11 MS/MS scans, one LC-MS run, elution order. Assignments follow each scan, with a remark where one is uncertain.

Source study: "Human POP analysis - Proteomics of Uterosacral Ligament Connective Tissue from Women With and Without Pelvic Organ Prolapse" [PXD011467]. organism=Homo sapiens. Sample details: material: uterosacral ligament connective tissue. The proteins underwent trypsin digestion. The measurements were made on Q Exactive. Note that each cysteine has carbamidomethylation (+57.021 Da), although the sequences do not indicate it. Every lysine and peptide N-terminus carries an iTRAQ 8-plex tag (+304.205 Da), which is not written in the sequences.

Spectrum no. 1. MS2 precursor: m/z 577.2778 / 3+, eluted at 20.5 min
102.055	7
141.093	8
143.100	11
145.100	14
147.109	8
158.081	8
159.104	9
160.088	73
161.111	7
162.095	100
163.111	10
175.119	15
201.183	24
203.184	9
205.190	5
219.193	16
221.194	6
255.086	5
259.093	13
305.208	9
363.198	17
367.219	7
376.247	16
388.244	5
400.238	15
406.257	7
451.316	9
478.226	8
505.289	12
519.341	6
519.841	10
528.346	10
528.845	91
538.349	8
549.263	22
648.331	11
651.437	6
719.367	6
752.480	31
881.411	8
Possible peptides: {"AESSSDEAVADTSR with an M+1 precursor": 0.99}
Measured neutral mass: 1728.812 Da (M+1 peak)
Identified fragments:
y5: 549.263
y3: 363.198
b1: 376.247
y1: 175.119
b2: 505.289
y6: 648.331
b6: 881.411
y4: 478.226
E immonium: 102.055
y7: 719.367

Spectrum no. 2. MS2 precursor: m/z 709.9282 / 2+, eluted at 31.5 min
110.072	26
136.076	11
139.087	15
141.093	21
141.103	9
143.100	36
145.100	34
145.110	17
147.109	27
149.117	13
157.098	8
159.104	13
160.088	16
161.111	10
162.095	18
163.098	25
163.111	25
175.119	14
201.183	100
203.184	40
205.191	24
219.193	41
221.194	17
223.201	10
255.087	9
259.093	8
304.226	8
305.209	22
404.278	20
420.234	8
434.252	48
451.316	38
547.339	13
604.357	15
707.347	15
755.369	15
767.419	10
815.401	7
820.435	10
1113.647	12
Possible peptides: {"ELGYTVK with an M+1 precursor": 0.95}
Measured neutral mass: 1417.842 Da (M+1 peak)
Identified fragments:
b1: 434.252
y1: 451.316
cleaved tag: 305.209
b3: 604.357
b2: 547.339
Y immonium: 136.076
b4: 767.419

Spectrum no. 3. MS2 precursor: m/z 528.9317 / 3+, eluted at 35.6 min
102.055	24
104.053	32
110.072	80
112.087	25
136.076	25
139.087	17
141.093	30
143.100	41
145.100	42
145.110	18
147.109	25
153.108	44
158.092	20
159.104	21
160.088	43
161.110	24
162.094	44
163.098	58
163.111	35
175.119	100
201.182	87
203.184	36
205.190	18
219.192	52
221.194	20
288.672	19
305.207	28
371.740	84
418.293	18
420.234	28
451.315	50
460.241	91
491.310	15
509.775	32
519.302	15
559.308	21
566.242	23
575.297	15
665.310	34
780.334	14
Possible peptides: {"DRVEDVMMER with an M+1 precursor": 0.99}
Measured neutral mass: 1583.773 Da (M+1 peak)
Identified fragments:
y1: 175.119
b5++: 460.241
y5: 665.310
M immonium: 104.053
b6++: 509.775
b1: 420.234
R-NH3 immonium: 112.087
E immonium: 102.055
y4: 566.242
b2-NH3: 559.308
y1-NH3: 158.092
b2++: 288.672
b7++: 575.297
y6: 780.334

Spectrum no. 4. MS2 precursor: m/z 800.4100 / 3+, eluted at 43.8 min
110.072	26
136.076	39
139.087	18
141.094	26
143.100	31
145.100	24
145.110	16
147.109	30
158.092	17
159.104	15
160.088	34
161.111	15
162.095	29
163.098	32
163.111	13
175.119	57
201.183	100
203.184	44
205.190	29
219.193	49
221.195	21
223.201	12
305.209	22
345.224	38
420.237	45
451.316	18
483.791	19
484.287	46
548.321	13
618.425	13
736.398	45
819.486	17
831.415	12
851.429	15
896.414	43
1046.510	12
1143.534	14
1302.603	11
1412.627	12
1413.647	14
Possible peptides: {"SLLSNVEGDNAVPMQHNNR": 0.35, "something else": 0.65}
Measured neutral mass: 2398.208 Da
Identified fragments:
y1: 175.119
y7: 896.414
H immonium: 110.072
y1-NH3: 158.092
b5: 819.486
b3: 618.425

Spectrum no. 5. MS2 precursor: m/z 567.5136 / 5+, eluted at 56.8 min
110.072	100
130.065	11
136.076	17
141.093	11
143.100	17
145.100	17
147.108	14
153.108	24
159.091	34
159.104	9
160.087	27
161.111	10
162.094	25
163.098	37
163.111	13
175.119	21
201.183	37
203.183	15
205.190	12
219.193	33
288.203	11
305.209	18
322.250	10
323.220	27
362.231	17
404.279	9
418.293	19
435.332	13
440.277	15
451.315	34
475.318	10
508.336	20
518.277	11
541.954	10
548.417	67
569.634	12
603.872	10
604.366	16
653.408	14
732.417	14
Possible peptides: {"GHFTEEDKATITSLWGK with an M+1 precursor": 0.35, "something else": 0.65}
Measured neutral mass: 2832.532 Da (M+1 peak)
Identified fragments:
H immonium: 110.072
W immonium: 159.091
y1: 451.315
y2: 508.336
cleaved tag: 305.209
b1: 362.231
b8+++: 518.277
b9+++: 541.954

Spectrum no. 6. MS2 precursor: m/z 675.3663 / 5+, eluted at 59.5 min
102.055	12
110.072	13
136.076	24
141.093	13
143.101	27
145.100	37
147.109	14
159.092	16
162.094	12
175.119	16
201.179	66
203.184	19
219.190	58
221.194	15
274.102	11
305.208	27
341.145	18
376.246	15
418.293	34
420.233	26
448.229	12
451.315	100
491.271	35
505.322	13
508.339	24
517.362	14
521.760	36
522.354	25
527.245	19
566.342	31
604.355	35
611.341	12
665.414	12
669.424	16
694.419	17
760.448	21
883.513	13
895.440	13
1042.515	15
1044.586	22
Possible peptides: {"DAIPENLPPLTADFAEDKDVCK with an M+2 precursor": 0.55, "something else": 0.45}
Measured neutral mass: 3371.795 Da (M+2 peak)
Identified fragments:
y1: 451.315
b2: 491.271
b3: 604.355
cleaved tag: 305.208
b1: 420.233
E immonium: 102.055
y2: 611.341

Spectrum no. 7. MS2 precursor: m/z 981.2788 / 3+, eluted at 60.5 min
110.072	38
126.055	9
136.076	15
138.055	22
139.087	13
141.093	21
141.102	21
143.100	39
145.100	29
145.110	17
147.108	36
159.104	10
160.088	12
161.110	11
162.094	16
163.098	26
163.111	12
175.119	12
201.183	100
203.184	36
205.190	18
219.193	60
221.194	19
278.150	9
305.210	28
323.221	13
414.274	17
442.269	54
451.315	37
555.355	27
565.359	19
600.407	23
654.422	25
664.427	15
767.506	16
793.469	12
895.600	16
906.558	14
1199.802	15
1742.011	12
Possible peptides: {"HIVLKPPTIVTQVIEVNK with an M+1 precursor": 0.95}
Measured neutral mass: 2940.815 Da (M+1 peak)
Identified fragments:
b1: 442.269
H immonium: 110.072
y1: 451.315
cleaved tag: 305.210
b2: 555.355
b3: 654.422
b5++: 600.407
y2: 565.359
a1: 414.274
b4: 767.506
b5: 1199.802
y3: 664.427
y5: 906.558
y4: 793.469
y13: 1742.011

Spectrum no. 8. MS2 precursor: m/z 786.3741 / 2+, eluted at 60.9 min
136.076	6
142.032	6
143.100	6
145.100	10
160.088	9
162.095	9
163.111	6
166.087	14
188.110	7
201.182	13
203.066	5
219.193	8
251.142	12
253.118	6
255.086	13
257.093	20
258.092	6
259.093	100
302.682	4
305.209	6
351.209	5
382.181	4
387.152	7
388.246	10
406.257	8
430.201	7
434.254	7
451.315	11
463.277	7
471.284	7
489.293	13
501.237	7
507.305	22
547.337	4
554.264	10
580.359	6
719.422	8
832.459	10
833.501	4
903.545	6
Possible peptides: {"TTPPMLDSDGSF": 0.75, "something else": 0.25}
Measured neutral mass: 1570.734 Da
Identified fragments:
b2: 507.305
y1: 166.087
b2-H2O: 489.293
b5: 832.459
b1: 406.257
y2: 253.118

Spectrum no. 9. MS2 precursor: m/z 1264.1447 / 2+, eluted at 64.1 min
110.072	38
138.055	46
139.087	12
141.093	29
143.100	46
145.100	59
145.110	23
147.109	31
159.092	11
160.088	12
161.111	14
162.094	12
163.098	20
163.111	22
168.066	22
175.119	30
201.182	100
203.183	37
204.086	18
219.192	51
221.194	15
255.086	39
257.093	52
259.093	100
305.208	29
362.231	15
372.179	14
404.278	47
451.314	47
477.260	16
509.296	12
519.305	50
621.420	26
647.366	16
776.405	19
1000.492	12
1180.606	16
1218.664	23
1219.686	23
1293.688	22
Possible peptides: {"VDGAEWGVDLPSVEAQLGSHR with an M+1 precursor": 0.90}
Measured neutral mass: 2526.275 Da (M+1 peak)
Identified fragments:
b2: 519.305
b1: 404.278
H immonium: 110.072
y1: 175.119
y12: 1293.688
b5: 776.405
b4: 647.366
y11: 1180.606
W immonium: 159.092

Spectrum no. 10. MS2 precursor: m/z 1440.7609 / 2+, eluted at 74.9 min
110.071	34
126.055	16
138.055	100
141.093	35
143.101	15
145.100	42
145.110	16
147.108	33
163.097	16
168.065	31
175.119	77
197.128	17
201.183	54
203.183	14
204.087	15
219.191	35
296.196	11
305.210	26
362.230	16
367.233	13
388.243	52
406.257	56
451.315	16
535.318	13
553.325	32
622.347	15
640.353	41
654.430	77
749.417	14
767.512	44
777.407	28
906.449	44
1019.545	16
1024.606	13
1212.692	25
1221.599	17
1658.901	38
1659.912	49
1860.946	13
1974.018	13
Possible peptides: {"TFSHELSDFGLESTAGEIPVVAIR with an M+1 precursor": 0.99}
Measured neutral mass: 2879.507 Da (M+1 peak)
Identified fragments:
y1: 175.119
y6: 654.430
b1: 406.257
y16 iso1: 1659.912
y7: 767.512
b5: 906.449
b3: 640.353
y16: 1658.901
H immonium: 110.071
b2: 553.325
b4: 777.407
cleaved tag: 305.210
y12: 1212.692
internal PV: 197.128
b8: 1221.599
b6: 1019.545
b3-H2O: 622.347
a4: 749.417
y18: 1860.946
y19: 1974.018
internal PVVA: 367.233
y10: 1024.606
b2-H2O: 535.318
internal PVV: 296.196

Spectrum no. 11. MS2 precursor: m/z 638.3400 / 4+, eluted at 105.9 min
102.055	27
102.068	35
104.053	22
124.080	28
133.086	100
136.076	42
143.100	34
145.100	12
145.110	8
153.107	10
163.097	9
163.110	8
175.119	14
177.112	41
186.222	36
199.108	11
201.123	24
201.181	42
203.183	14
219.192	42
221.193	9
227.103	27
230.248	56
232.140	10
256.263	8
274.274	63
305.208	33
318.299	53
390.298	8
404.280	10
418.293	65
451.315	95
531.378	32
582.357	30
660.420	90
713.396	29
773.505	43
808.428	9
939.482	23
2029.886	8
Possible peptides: {"LLELFTDLSCNPEMMK with an M+1 precursor": 0.95}
Measured neutral mass: 2549.331 Da (M+1 peak)
Identified fragments:
y1: 451.315
b3: 660.420
b1: 418.293
b4: 773.505
b2: 531.378
y2: 582.357
y3: 713.396
E immonium: 102.055
y5: 939.482
M immonium: 104.053
a1: 390.298